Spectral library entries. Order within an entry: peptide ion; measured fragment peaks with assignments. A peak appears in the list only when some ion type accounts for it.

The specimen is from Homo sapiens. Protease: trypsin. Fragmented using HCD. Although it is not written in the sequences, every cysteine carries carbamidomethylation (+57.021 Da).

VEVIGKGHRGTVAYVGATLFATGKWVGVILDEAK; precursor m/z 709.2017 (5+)
120.082 48 immonium F
129.103 53 y1-H2O
136.077 15 immonium Y
159.092 28 immonium W
186.125 23 internal-GK
201.125 18 a2
218.151 25 y2
229.119 45 b2
287.172 11 internal-TGK
328.188 25 b3
329.186 13 y3-H2O
347.195 13 y3
462.221 32 y4
541.973 15 b16 3+
575.306 55 y5
652.878 53 b13 2+
657.880 11 y12 2+
658.382 12 y12 2+ M+1
688.392 64 y6
734.410 94 b14 2+
734.911 94 y14-H2O 2+
743.918 42 y14 2+
744.421 51 y14 2+ M+1
783.944 60 b15 2+
808.454 11 y15-H2O 2+
812.458 61 b16 2+
817.455 94 y15 2+
844.479 68 y8
847.974 62 b17 2+
848.474 86 b17 2+ M+1
873.998 13 y16 2+
889.495 100 b18-H2O 2+
898.500 66 b18 2+
924.525 11 y17 2+
943.553 34 y9
946.038 11 b19-H2O 2+
946.530 34 b19-NH3 2+
955.043 32 b19 2+
955.538 44 b19 2+ M+1
988.558 19 y19 2+
1028.582 13 b20 2+
1129.633 35 y10
Est. probability: 99%